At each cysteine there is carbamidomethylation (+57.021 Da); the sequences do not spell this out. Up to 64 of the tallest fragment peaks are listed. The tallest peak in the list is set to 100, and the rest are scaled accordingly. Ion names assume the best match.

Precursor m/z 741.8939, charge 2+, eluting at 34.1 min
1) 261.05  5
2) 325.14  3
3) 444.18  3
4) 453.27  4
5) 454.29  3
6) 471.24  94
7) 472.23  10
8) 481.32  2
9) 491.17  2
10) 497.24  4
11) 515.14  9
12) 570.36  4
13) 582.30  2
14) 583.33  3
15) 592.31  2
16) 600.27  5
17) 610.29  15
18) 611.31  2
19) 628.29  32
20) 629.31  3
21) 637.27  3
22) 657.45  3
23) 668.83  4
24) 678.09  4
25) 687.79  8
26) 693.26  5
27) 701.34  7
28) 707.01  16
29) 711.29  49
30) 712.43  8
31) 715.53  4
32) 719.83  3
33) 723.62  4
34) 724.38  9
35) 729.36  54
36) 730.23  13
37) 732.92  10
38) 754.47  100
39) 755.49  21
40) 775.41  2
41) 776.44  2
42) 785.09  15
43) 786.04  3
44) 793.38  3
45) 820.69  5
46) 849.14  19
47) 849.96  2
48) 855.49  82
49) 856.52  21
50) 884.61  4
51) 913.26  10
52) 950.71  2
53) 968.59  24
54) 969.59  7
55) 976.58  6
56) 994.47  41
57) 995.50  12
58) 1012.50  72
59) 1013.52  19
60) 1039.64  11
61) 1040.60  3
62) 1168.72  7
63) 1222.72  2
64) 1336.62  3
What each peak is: 261.05 y2 +NK | 471.24 y4 +PI | 570.36 y5 +V | 657.45 y6 +S | 754.47 y7 +P | 855.49 y8 +T | 968.59 y9 +L | 1039.64 y10 +A | 1168.72 y11 +E | 444.18 b5 | 515.14 b6 +A | 628.29 b7 +L | 729.36 b8 +T | 1012.50 b11 +PSV | 1222.72 b13 +PI | 453.27 y4-H2O | 950.71 y9-H2O | 497.24 b6-H2O | 610.29 b7-H2O | 711.29 b8-H2O | 994.47 b11-H2O | 600.27 a7 | 701.34 a8 | 732.92 parent-H2O++ | 472.23 y4 13C | 611.31 b7-H2O 13C | 629.31 b7 13C | 712.43 b8-H2O 13C | 730.23 b8 13C | 755.49 y7 13C | 856.52 y8 13C | 969.59 y9 13C | 995.50 b11-H2O 13C | 1013.52 b11 13C | 1040.60 y10 13C
Possible identities:
1. GAGEEALTPSVPINK, 0.99
PTMs: none | Calculated mass: 1481.7726 Da | Error: +0.5 ppm | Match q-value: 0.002 | From protein: DNA topoisomerase 2-beta (TOP2B, Q02880) | Position in protein: 1285-1299 | Peptide ends: one end was not made by the enzyme | Order taken from the database: G1-E4, P12-I13, N14-K15

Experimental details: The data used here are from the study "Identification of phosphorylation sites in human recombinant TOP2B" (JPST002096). The sample is from Homo sapiens. Experimental condition: strain: HEK293 (protein source); material: recombinant deubiquitinated TOP2B protein, gel band; treatment: ERK2 kinase; method: nano C18 LC-MS/MS, LTQ-Orbitrap Velos Pro, CID top-10. The proteins underwent trypsin digestion. Tandem mass spectra were obtained by CID. Fragments were measured at unit resolution, so match them within 0.5 m/z.